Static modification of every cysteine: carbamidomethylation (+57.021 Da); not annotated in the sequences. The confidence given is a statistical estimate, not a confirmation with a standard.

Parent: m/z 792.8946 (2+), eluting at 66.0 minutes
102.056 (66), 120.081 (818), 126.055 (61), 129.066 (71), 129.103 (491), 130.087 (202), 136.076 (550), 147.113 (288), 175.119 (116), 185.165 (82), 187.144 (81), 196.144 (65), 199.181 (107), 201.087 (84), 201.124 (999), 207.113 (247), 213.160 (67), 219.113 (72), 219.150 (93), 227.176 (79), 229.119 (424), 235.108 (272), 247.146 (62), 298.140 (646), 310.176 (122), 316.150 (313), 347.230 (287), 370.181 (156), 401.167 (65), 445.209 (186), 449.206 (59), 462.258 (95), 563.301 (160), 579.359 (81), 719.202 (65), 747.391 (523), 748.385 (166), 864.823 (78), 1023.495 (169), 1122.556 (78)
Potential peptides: {"DISFVFEPSTN[Deamidated]TVK": 0.99}
Modifications: deamidation on N11; Elemental formula: C72H109N15O25; Calculated monoisotopic mass: 1583.7719 Da; Bonds covered: 9 of 13; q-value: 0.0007; Measured neutral mass: 1583.775 Da; Order not shown by the fragments: D1-I2, F6-E7, P8-S9, T12-V13
Assigned peaks: 147.113 is y1, 347.230 is y3, 462.258 is y4, 563.301 is y5, 747.391 is y7, 1023.495 is y9, 1122.556 is y10, 229.119 is b2, 316.150 is b3, 129.103 is y1-H2O, 130.087 is y1-NH3, 298.140 is b3-H2O, 445.209 is b4-H2O, 201.124 is a2, 207.113 is internal-SF-CO, 219.150 is internal-FV-CO, 235.108 is internal-SF, 247.146 is internal-FV, 401.167 is internal-PSTN[Deamidated], 102.056 is E immonium, 120.081 is F immonium

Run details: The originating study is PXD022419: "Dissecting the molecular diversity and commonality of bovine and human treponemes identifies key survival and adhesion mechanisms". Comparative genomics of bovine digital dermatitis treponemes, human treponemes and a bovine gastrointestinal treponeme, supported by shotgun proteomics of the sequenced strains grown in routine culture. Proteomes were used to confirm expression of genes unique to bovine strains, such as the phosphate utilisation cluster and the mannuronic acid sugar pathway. The sample: material: cell pellet. Cleavage enzyme: trypsin. What were the spectra measured on? Q Exactive.